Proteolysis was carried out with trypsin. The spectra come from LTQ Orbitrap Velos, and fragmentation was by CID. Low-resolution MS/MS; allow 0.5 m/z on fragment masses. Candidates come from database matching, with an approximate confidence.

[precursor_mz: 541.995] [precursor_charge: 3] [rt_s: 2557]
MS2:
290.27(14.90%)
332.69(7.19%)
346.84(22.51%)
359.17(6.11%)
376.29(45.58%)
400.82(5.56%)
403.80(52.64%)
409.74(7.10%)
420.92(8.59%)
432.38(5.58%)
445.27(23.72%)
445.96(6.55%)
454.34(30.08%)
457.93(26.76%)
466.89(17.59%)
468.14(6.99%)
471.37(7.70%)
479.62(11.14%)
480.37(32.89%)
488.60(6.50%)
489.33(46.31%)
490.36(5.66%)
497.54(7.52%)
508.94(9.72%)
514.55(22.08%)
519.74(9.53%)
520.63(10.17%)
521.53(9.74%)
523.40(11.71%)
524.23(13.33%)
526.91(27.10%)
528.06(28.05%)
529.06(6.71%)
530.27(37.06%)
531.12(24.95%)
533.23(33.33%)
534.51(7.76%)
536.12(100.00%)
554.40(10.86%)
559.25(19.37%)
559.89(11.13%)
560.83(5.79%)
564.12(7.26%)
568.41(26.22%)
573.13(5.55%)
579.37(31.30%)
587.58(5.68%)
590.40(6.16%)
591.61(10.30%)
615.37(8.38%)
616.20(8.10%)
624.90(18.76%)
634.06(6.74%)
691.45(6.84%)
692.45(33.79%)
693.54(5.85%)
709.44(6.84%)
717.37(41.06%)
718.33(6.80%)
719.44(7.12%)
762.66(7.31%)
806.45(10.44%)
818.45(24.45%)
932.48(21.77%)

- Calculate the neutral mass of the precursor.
  (m/z − 1.00728) × 3 = 1622.963 Da.

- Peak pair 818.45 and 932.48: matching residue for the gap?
  Gap: 114.03 | Match: asparagine (N) | Residue mass: 114.04

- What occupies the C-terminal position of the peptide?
  K, that is, lysine.

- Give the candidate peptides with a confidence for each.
  #1 [TMT6plex]-LHVLNTC[Nethylmaleimide]LK[TMT6plex] [near certain]

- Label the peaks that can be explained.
  b(3)++ (290.27), b(4)++ (346.84), y(1) (376.29), b(5)++ (403.80), y(4)++ (409.74), b(6)-H2O++ (445.27), b(6)++ (454.34), y(5)-H2O++ (457.93), y(5)++ (466.89), y(2)-H2O (471.37), b(2) (480.37), y(2) (489.33), y(2) 13C (490.36), y(6)++ (523.40), p-H2O+++ (536.12), b(7)-H2O++ (559.25), b(7)++ (568.41), b(3) (579.37), b(8)++ (624.90), b(4) (692.45), b(4) 13C (693.54), y(3) (717.37), y(3) 13C (718.33), b(5) (806.45), y(4) (818.45), y(5) (932.48)

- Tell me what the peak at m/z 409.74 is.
  That's y(4)++ at m/z 409.74, in other words the last 4 residues (TCLK), charge 2+.